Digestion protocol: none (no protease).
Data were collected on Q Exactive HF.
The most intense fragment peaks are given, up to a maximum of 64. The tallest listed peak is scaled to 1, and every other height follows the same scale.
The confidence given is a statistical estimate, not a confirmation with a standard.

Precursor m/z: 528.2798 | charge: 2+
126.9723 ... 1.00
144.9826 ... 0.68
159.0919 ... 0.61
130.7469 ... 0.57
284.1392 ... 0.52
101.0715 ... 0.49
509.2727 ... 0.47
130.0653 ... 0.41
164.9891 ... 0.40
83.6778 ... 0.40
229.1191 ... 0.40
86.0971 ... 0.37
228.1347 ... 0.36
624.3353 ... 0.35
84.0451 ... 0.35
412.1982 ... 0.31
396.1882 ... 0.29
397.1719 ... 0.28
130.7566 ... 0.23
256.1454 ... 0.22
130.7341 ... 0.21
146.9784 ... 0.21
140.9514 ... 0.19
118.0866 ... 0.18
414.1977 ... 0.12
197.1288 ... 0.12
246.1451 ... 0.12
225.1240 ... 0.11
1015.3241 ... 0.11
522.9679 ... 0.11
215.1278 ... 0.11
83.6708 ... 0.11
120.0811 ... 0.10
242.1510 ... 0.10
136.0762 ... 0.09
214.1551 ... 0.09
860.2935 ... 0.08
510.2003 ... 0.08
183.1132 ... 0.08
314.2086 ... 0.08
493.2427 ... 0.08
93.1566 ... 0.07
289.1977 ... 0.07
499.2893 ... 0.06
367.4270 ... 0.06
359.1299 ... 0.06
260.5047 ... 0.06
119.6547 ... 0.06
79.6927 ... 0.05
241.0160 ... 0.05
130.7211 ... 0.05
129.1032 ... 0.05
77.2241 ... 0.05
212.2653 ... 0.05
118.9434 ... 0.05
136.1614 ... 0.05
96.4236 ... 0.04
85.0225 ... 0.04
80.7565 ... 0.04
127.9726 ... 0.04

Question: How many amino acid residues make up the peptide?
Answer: It contains 9 residues.

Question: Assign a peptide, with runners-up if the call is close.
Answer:
#1 QLGDLPWQV (99%)

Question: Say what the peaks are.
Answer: 159.0919 [immonium W], 101.0715 [a1], 509.2727 [b5-H2O], 229.1191 [y2-NH3], 86.0971 [immonium L/I], 228.1347 [y2-H2O], 624.3353 [b6], 84.0451 [immonium Q-NH3], 412.1982 [int PWQ], 396.1882 [b4-H2O], 397.1719 [b4-NH3], 118.0866 [y1], 414.1977 [b4], 246.1451 [y2], 225.1240 [b2-NH3], 242.1510 [b2], 214.1551 [a2]